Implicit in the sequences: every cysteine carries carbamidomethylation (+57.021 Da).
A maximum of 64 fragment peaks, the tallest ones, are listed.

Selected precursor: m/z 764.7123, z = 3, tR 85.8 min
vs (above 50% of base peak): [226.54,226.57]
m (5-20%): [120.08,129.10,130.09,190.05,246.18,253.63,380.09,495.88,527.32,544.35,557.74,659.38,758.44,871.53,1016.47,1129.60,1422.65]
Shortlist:
#1 VPFQETWGAM[+15.9949]EELVDQGLVK (good, 90%)
Modified residues: oxidation on M10; Formula: C103H158N24O33S; Precursor error: +0.3 ppm; Explained intensity: 35%; Bonds covered: 7 of 19; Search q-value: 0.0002; Source protein: NADP-dependent oxidoreductase domain-containing protein (FOMPIDRAFT_1023202, S8FJB3); Location: 144-163; Measured neutral mass: 2291.115 Da; Residues the ladder does not order: V1-A9, Q16-L18, V19-K20
Peak identities:
246.18,y2
544.35,y5
659.38,y6
758.44,y7
871.53,y8
1129.60,y10
1016.47,b9
129.10,y1-H2O
130.09,y1-NH3
527.32,y5-NH3
120.08,imm F

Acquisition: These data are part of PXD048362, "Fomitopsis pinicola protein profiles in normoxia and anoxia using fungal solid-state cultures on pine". Organism: Fomitopsis pinicola. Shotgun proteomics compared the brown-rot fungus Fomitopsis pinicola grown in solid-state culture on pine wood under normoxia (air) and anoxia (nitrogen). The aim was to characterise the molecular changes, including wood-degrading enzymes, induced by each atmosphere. Proteolysis was carried out with trypsin. The data come from Orbitrap Exploris 480.